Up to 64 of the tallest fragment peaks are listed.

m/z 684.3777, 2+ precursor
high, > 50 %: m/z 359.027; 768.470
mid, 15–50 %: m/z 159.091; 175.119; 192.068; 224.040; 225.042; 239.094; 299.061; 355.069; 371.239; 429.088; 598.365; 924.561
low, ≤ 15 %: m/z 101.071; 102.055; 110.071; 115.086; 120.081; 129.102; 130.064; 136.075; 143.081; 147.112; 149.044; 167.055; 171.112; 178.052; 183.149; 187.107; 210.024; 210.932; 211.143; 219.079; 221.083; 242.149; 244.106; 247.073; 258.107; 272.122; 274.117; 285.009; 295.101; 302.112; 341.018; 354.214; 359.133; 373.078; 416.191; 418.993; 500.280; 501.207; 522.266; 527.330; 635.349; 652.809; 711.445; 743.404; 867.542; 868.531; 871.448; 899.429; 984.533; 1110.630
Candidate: AADWGVGLAGVPVR, probability 0.99
Mods: none
Calculated mass: 1366.7357 Da
Precursor error: +3.7 ppm
Matched peaks: y1+ 175.119, y3+ 371.239, y5+ 527.330, y6+ 598.365, y7+ 711.445, y8+ 768.470, y9+ 867.542, y10+ 924.561, y11+ 1110.630, b2+ 143.081, b3+ 258.107, b5+ 501.207, y3-NH3+ 354.214, a2+ 115.086, int GLA 242.149, int DWG 359.133, imm W 159.091

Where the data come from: The proteins underwent trypsin digestion. Source instrument: Q Exactive HF.